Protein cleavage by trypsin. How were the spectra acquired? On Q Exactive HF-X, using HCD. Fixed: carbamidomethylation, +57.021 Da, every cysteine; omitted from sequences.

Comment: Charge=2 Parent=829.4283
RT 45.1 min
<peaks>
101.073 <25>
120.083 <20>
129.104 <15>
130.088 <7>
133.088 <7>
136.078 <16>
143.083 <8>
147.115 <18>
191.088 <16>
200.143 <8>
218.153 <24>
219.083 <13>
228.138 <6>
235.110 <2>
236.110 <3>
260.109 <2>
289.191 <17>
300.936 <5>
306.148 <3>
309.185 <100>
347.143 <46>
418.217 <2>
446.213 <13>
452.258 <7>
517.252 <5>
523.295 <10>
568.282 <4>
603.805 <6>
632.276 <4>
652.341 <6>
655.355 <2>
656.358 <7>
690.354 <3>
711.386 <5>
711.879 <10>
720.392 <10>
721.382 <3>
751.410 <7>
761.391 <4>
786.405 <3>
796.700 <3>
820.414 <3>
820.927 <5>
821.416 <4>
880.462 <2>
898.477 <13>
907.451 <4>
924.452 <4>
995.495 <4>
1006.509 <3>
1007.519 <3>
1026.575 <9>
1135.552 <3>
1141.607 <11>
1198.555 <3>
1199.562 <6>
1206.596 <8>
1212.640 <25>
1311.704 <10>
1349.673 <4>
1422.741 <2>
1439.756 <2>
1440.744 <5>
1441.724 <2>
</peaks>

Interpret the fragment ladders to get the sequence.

The precursor at m/z 829.4283, charge 2+, has a neutral mass of 1656.842 Da.

y series, reading in from the C-terminus, initial value water plus a proton (19.018):
y1 147.115: +128.097 = K
y2 218.153: +71.038 = A
y3 289.191: +71.038 = A
y4 452.258: +163.067 = Y
y5 523.295: +71.037 = A
y6 652.341: +129.046 = E
y7 751.410: +99.069 = V
y8 898.477: +147.067 = F
y9 1026.575: +128.098 = K
y10 1141.607: +115.032 = D
y11 1212.640: +71.033 = A
y12 1311.704: +99.064 = V
y13 1439.756: +128.052 = Q
Interval from the last y ion to the full peptide (MH+): 218.09 = perhaps A + F (order unknown)

The b-ion series, read from the N-terminus, with a start of 1.007 (one proton):
b2 219.083: +218.076 = perhaps A + M(+15.99), or M + S (order unknown)
b3 347.143: +128.060 = Q
b4 446.213: +99.070 = V
b5 517.252: +71.039 = A
b6 632.276: +115.024 = D
b8 907.451: +275.175 = perhaps F + K (order unknown)
b9 1006.509: +99.058 = V
b10 1135.552: +129.043 = E
b11 1206.596: +71.044 = A

The steps fix <gap 218.076>QVADKFVEAYAAK, where a mass stands for residues that they leave open.

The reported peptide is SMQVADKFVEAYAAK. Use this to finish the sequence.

218.076 = SM (calculated 218.073)
The whole peptide comes to 1656.818 Da, against 1656.842 measured.

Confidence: near certain
Fragment annotation: {"101.073": "immonium Q", "120.083": "immonium F", "129.104": "y1-18", "130.088": "y1-17", "136.078": "immonium Y", "143.083": "internal AA", "147.115": "y1", "191.088": "a2", "200.143": "y2-18", "218.153": "y2", "219.083": "b2", "228.138": "internal QV", "235.110": "internal AY", "260.109": "internal MQ", "289.191": "y3", "306.148": "internal AYA", "347.143": "b3", "418.217": "a4", "446.213": "b4", "452.258": "y4", "517.252": "b5", "523.295": "y5", "568.282": "b10(2+)", "603.805": "b11(2+)", "632.276": "b6", "652.341": "y6", "656.358": "y12(2+)", "711.386": "y13-18(2+)", "711.879": "y13-17(2+)", "720.392": "y13(2+)", "751.410": "y7", "820.414": "p-18(2+)", "880.462": "y8-18", "898.477": "y8", "907.451": "b8", "1006.509": "b9", "1007.519": "b9 13C", "1026.575": "y9", "1135.552": "b10", "1141.607": "y10", "1206.596": "b11", "1212.640": "y11", "1311.704": "y12", "1422.741": "y13-17", "1439.756": "y13"}